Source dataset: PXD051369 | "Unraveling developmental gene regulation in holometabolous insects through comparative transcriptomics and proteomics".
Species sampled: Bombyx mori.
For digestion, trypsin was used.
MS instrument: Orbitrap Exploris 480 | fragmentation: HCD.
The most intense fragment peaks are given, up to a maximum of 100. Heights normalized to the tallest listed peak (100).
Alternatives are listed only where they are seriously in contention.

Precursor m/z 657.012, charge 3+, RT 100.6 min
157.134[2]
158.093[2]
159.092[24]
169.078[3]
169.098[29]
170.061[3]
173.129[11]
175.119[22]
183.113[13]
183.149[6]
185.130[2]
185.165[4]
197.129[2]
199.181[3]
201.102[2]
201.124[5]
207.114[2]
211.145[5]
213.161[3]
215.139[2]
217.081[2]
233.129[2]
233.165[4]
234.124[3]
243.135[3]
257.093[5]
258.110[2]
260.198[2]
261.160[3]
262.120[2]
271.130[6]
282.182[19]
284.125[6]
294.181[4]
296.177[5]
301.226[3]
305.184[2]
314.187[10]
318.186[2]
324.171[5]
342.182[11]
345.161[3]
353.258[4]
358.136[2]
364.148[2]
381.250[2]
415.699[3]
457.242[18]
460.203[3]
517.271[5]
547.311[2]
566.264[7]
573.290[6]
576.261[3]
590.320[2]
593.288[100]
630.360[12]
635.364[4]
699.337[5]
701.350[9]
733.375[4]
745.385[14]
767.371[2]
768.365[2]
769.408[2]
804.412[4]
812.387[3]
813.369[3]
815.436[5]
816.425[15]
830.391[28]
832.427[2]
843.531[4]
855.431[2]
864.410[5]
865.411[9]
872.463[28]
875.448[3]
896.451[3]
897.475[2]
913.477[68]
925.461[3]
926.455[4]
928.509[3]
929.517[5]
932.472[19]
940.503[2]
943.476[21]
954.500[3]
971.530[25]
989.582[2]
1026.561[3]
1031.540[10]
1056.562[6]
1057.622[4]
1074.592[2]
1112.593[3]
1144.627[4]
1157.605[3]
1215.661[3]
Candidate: KTDDLQELIPADLNIDR
Probability correct: 99%
Elemental formula: C84H141N23O31 | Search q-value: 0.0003 | Precursor neutral mass: 1968.014 Da
Fragment assignments: y1-NH3 = 158.093; y1 = 175.119; IPA internal = 282.182; PAD internal = 284.125; b7^2 = 415.699; y8^2 = 457.242; b4 = 460.203; y4 = 517.271; b5 = 573.290; y5 = 630.360; b6 = 701.350; y6 = 745.385; y14-NH3^2 = 804.412; b7-H2O = 812.387; b7-NH3 = 813.369; y7 = 816.425; b7 = 830.391; y8-NH3 = 896.451; y8 = 913.477; b8-H2O = 925.461; b8-NH3 = 926.455; b8 = 943.476; y9 = 1026.561; b9 = 1056.562